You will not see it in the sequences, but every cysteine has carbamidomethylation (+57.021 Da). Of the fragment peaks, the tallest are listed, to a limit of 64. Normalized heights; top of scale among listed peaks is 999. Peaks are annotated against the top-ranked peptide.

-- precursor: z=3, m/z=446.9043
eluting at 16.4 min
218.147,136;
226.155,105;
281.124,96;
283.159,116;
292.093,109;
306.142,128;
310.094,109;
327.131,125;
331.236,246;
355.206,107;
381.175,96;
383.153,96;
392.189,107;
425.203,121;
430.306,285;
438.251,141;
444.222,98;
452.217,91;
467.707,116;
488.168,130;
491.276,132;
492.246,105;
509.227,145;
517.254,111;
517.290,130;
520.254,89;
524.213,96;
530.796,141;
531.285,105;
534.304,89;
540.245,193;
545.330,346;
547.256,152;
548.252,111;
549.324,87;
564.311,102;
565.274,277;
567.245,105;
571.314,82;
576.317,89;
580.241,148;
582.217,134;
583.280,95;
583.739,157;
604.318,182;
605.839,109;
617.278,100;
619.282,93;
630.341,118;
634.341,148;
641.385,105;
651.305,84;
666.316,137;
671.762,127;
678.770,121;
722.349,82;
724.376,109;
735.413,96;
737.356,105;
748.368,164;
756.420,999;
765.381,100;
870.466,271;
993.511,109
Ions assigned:
* 756.420 = y7
* 545.330 = y5
* 430.306 = y4
* 565.274 = b5-H2O
* 870.466 = y8
* 331.236 = y3
* 666.316 = internal PKNPND
* 218.147 = y2
* 491.276 = y9-NH3 2+
* 327.131 = internal PND
* 583.280 = b5
* 452.217 = b4-NH3
Suggested sequence: ENPKNPNDVLAK
Confidence: 0.99
Modifications: none; Theoretical neutral mass: 1337.6939 Da; Precursor error: -2.1 ppm; Explained intensity: 34%; Bonds covered: 6 of 11; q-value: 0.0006; Measured neutral mass: 1337.691 Da; Residues whose order the peaks leave open: E1-K4, P6-N7, A11-K12

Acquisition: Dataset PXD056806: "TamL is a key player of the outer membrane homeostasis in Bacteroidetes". Sample source (organism): Flavobacterium johnsoniae. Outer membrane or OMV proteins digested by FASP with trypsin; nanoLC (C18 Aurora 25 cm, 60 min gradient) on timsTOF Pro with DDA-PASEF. The sample: medium: CYE medium. Digestion enzyme: trypsin. Measured on timsTOF Pro.